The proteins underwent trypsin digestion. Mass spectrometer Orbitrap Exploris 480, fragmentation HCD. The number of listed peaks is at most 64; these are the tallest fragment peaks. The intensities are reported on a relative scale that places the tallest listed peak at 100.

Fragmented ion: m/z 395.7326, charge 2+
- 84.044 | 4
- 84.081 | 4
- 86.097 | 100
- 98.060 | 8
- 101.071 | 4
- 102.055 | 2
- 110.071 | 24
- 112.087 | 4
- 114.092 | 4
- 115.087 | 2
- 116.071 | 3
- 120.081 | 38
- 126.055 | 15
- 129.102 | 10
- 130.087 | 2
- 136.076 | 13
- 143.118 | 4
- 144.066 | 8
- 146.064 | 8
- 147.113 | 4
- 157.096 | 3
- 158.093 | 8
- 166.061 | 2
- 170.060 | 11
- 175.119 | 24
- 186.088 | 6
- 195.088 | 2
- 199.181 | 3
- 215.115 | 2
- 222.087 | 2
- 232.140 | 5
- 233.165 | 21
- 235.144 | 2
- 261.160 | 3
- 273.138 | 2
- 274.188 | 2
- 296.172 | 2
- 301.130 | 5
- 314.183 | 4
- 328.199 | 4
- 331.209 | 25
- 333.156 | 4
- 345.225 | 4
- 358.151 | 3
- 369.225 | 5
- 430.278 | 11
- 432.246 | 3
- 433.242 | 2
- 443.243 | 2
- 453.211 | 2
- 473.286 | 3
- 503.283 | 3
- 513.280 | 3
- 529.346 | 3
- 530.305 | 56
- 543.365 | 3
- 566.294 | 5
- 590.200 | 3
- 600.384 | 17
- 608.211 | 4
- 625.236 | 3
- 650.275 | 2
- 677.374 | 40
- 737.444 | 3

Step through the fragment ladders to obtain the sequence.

Given a precursor m/z of 395.7326 and a charge of 2+, the neutral mass equals 789.451 Da.

With water plus a proton (19.018) as the starting point, the y ladder from the C-terminus reads:
y1 175.119: +156.101 = R
y2 232.140: +57.021 = G
y3 345.225: +113.085 = L/I
y4 473.286: +128.061 = Q
y5 530.305: +57.019 = G
y6 677.374: +147.069 = F
From the final y ion to the full peptide (MH+): 113.08 = L/I

The spectrum is assigned to IFGQLGR, calculated mass 789.450 Da. The mass differences alone cannot distinguish L from I.

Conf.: 99%
Peak identities: 175.119: y1, 232.140: y2, 345.225: y3, 473.286: y4, 530.305: y5, 677.374: y6, 261.160: b2, 158.093: y1-NH3, 215.115: y2-NH3, 328.199: y3-NH3, 513.280: y5-NH3, 233.165: a2, 186.088: int(GQ), 333.156: int(FGQ), 84.044: immonium Q-NH3, 86.097: immonium L/I, 101.071: immonium Q, 112.087: immonium R-NH3, 120.081: immonium F